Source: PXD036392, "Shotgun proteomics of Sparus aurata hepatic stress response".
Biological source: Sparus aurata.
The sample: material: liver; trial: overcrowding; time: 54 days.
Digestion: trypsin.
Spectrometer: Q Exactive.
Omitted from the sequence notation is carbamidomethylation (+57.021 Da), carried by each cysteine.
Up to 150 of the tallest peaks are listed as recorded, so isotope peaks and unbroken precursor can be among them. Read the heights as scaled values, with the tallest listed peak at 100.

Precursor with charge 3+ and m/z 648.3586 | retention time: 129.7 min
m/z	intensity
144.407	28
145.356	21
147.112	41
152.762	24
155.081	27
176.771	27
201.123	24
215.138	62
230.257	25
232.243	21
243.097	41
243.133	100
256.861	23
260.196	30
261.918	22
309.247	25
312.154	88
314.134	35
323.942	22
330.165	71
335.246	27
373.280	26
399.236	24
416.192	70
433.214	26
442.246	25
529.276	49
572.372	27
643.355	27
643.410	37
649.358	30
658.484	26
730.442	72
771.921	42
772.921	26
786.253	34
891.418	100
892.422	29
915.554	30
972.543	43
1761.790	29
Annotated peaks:
* 147.112 = y1
* 260.196 = y2
* 373.280 = y3
* 572.372 = y5
* 643.410 = y6
* 730.442 = y7
* 972.543 = y9
* 243.133 = b2
* 330.165 = b3
* 312.154 = b3-18
* 215.138 = a2
* 155.081 = internal PG
* 201.123 = internal SI
* 416.192 = internal PGFN
* 529.276 = internal PGFNI
Assignment: LESIPGFNINQSAAQILK (prob. 0.99)
Molecular formula: C87H143N23O27; Share of listed intensity explained: 49%; Bond coverage: 9 of 17; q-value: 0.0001; Source protein: Thymidine phosphorylase (TYMP, A0A671W9R7)